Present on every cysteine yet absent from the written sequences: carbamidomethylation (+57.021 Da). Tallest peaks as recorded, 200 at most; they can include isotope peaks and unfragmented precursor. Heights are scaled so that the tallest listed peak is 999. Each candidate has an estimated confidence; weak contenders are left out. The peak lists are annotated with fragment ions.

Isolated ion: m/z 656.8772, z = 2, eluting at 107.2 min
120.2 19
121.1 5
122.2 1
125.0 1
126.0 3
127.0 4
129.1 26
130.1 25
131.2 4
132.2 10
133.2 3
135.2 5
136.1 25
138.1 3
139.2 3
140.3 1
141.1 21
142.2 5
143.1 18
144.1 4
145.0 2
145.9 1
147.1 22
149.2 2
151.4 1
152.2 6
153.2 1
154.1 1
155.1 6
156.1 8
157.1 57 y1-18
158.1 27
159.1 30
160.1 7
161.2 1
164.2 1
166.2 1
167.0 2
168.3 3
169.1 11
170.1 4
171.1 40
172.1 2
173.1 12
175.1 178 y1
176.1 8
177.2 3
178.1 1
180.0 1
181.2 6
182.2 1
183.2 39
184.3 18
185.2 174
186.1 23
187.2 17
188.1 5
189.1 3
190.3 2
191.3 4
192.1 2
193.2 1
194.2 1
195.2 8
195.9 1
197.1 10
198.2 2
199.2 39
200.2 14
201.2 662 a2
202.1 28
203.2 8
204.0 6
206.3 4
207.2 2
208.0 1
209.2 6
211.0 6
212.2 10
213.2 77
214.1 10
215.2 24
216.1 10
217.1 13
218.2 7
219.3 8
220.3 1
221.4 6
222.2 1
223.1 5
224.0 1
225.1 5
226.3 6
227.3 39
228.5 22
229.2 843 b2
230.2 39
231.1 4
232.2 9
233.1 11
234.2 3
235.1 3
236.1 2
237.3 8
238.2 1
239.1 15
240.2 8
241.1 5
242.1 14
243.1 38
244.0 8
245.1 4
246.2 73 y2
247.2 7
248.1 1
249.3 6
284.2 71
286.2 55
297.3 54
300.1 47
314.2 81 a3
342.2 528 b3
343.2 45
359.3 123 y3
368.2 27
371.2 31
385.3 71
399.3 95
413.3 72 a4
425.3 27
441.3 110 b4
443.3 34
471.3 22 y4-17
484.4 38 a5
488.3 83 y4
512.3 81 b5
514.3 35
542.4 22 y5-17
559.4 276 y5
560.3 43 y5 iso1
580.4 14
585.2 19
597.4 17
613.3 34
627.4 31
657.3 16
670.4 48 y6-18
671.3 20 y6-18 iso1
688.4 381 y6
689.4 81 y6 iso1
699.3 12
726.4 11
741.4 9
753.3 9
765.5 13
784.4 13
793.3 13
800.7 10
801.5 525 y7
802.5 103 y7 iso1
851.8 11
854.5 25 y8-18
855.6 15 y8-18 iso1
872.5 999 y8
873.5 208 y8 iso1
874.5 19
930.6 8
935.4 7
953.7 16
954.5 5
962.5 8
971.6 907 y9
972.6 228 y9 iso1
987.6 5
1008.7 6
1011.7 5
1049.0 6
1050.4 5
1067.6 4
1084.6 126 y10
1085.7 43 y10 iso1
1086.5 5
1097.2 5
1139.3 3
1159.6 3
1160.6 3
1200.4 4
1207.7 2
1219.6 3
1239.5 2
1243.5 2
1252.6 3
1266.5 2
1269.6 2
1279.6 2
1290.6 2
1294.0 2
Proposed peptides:
1. DLIVAIEAELAR, probability 0.99
Modifications: none; Molecular formula: C58H101N15O19; Error: +0.0 ppm; Cleavages seen: 10 of 11; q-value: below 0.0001; From protein: Coproporphyrin III ferrochelatase (cpfC, A0QX29); Residues: 60-71; Residues the ladder does not order: D1-L2

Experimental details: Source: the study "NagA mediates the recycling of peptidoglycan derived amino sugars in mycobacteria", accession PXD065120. The biological source of the sample is Mycolicibacterium smegmatis. Conditions of this sample: material: whole cells; medium: Middlebrook 7H9; time: mid-exponential phase (OD600 0.8); genotype: wild type. Enzyme used for proteolysis: trypsin. For these measurements the instrument was Orbitrap Fusion. The fragment scans are low resolution (about ±0.5 m/z).